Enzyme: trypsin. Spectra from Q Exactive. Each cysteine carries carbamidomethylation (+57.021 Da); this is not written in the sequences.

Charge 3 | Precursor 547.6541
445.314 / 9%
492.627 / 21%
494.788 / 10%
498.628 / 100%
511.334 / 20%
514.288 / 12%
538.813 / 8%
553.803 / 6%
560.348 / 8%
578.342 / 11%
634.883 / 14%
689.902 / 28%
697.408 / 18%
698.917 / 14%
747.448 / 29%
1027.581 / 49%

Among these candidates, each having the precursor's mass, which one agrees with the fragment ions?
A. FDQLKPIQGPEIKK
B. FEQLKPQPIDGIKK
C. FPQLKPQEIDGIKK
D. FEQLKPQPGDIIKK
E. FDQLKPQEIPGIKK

C. A count of matched b and y ions gives 2 for A, 3 for B, 8 for C, 1 for D and 2 for E.

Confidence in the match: very strong
Fragment matches:
m/z 445.314: y4
m/z 498.628: y13^3
m/z 514.288: y9^2
m/z 560.348: y5
m/z 578.342: y10^2
m/z 634.883: y11^2
m/z 689.902: y12-H2O^2
m/z 698.917: y12^2
m/z 747.448: y13^2
m/z 1027.581: y9